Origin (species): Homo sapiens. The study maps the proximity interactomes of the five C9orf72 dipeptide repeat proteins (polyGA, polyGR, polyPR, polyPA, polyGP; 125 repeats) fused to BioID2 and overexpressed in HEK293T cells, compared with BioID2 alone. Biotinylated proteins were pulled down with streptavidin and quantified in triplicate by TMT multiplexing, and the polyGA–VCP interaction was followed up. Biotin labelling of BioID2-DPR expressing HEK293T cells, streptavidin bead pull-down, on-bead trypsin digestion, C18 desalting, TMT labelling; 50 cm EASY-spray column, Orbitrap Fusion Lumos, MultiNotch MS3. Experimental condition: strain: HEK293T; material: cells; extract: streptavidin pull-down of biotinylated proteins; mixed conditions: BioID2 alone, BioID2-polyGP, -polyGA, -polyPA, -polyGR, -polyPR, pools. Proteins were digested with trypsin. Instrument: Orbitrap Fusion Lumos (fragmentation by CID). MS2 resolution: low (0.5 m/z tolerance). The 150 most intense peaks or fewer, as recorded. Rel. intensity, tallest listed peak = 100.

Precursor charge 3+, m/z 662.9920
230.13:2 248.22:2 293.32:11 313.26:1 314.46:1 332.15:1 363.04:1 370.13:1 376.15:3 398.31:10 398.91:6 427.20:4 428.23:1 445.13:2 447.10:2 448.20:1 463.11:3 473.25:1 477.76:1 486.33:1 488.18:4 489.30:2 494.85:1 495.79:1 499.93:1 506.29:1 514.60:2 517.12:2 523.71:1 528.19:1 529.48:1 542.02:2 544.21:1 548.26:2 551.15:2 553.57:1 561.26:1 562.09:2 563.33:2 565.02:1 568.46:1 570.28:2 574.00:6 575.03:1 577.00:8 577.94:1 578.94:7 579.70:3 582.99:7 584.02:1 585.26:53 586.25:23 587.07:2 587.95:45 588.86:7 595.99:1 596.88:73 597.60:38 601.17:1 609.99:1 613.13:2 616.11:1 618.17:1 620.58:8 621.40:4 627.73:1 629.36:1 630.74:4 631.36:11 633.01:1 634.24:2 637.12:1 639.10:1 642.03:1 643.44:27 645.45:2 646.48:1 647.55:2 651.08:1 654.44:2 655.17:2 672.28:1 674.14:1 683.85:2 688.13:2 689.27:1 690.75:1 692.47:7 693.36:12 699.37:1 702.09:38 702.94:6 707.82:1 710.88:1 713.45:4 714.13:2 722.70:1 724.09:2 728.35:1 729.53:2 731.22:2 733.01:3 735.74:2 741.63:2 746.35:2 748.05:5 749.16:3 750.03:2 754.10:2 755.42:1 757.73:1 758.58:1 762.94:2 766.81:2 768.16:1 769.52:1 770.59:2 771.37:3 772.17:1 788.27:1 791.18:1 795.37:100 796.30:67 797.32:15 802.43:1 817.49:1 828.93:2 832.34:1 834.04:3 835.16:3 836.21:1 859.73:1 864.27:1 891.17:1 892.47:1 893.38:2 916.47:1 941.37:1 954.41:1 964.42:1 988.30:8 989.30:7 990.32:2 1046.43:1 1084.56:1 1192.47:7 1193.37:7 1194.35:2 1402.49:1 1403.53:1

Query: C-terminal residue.
Arginine [R].

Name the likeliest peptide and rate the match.
SDEDDWSK(tmt)PLPPSER
Probability correct: 99%

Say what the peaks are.
293.32 (y5++), 398.31 (y7++), 447.10 (b4), 448.20 (b4 13C), 488.18 (y4), 489.30 (y4 13C), 562.09 (b5), 577.00 (y8++), 585.26 (y5), 586.25 (y5 13C), 587.95 (b8-H2O++), 596.88 (b8++), 620.58 (y9++), 645.45 (b9++), 702.09 (b10++), 713.45 (y10++), 748.05 (b6), 749.16 (b6 13C), 795.37 (y7), 835.16 (b7), 836.21 (b7 13C), 1192.47 (b8)

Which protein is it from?
ATP-dependent RNA helicase DDX3X (DDX3X, O00571), residues 131 to 145.